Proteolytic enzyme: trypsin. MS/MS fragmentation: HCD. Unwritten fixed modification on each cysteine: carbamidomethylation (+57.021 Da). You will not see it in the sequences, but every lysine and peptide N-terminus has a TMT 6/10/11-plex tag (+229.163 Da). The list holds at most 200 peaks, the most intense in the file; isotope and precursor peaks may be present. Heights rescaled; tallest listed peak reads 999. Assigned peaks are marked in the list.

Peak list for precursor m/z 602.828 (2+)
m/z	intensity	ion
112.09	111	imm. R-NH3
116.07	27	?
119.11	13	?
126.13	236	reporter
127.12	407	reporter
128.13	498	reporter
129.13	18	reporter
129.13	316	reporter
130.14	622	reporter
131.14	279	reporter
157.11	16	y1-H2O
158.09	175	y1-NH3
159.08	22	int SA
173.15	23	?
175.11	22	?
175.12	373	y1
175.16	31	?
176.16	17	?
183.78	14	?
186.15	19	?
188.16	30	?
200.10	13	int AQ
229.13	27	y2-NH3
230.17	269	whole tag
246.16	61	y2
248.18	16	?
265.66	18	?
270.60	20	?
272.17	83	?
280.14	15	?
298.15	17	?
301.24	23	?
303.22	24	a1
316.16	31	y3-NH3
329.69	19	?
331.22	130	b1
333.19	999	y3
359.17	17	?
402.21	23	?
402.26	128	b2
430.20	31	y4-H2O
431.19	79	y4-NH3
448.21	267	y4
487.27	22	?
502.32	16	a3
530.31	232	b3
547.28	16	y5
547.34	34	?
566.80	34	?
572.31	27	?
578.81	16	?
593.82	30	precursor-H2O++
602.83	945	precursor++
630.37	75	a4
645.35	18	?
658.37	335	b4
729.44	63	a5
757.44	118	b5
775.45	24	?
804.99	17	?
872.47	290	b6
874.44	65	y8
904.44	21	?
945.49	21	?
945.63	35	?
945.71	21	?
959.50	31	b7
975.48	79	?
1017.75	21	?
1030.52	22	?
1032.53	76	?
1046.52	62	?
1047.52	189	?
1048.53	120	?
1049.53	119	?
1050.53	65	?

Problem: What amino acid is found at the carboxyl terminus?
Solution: R = arginine.

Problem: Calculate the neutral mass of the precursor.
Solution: Mass (neutral) 1203.641 Da, computed as (m/z − 1.00728) × 2.

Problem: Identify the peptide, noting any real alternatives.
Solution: TAQQVN(+0.98)SAR
Confidence in the match: 0.99